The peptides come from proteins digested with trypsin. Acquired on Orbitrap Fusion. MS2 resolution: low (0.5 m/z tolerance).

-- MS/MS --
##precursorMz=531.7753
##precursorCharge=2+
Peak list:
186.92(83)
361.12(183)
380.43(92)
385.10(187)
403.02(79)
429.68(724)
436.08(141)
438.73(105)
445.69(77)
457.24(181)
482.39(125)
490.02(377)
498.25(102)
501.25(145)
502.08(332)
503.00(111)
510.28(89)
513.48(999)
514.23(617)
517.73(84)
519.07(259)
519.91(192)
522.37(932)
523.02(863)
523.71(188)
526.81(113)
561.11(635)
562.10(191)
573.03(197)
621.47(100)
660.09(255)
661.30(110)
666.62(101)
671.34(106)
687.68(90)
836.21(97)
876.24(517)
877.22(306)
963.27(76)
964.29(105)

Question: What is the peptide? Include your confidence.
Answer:
  VSSEVAESVR (confident, 99%)

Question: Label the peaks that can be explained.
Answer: 186.92 [b2], 361.12 [y3], 385.10 [b4-H2O], 403.02 [b4], 438.73 [y8^2], 482.39 [y9^2], 490.02 [y4], 502.08 [b5], 503.00 [b5 M+1], 522.37 [prec-H2O^2], 561.11 [y5], 562.10 [y5 M+1], 573.03 [b6], 660.09 [y6], 876.24 [y8], 877.22 [y8 M+1], 963.27 [y9]

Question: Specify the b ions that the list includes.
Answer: b2, b4, b5 and b6.